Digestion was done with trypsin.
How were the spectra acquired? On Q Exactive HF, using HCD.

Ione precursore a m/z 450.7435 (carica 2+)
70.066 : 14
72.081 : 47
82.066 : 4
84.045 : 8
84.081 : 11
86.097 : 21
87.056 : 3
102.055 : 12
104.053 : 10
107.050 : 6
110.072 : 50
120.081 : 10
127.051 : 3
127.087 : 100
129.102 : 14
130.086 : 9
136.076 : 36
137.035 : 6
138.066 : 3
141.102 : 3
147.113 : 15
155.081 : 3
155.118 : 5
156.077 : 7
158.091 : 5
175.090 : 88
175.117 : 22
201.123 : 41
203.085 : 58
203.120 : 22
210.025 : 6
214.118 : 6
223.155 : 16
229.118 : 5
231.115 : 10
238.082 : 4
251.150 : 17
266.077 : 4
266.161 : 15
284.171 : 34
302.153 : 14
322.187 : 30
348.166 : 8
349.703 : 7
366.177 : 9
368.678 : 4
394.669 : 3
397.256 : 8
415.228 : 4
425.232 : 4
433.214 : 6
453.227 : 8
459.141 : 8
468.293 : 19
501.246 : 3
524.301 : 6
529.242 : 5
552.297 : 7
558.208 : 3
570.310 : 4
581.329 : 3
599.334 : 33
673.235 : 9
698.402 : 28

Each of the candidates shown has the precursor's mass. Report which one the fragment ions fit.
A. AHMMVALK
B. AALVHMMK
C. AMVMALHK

Chosen: C (AMVMALHK).

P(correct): 99%
Ions assigned:
- 147.113: y1
- 284.171: y2
- 397.256: y3
- 468.293: y4
- 599.334: y5
- 698.402: y6
- 349.703: y6(2+)
- 415.228: y7(2+)
- 203.085: b2
- 302.153: b3
- 129.102: y1-H2O
- 130.086: y1-NH3
- 266.161: y2-H2O
- 175.090: a2
- 203.120: internal-MV-CO
- 223.155: internal-LH-CO
- 231.115: internal-MV
- 251.150: internal-LH
- 322.187: internal-ALH
- 453.227: internal-MALH
- 72.081: imm(V)
- 84.081: imm(K-NH3)
- 86.097: imm(L/I)
- 104.053: imm(M)
- 110.072: imm(H)